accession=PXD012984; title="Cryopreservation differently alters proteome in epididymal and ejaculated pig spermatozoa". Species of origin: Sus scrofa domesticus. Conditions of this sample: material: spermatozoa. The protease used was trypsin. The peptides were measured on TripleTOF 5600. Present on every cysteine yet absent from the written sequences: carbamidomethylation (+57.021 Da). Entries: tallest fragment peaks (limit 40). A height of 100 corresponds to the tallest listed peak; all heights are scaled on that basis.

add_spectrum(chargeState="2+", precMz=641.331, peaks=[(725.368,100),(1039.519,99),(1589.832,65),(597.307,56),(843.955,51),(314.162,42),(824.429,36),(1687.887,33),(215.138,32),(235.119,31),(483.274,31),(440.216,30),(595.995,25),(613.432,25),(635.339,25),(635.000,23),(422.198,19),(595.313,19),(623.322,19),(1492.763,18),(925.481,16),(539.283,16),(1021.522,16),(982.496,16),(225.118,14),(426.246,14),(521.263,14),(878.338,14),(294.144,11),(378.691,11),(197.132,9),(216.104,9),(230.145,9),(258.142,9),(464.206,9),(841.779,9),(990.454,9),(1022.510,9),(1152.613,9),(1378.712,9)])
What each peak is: 426.246 y(4) | 483.274 y(5) +G | 597.307 y(6) +N | 725.368 y(7) +Q | 824.429 y(8) +V | 925.481 y(9) +T | 982.496 y(10) +G | 1039.519 y(11) +G | 1152.613 y(12) +L | 1021.522 y(11)-H2O | 1022.510 y(11)-NH3 | 440.216 b(5)-H2O | 539.283 b(6)-H2O | 215.138 a(2) | 258.142 internal GTV
Sequence: ELGGTVQNGPGPR (very high, 99%)
Chemical formula: C53H88N18O19
Theoretical neutral mass: 1280.6473 Da
Backbone bonds with an ion: 9 of 12
Neutral mass: 1280.647 Da
Order not shown by the fragments: P10-R13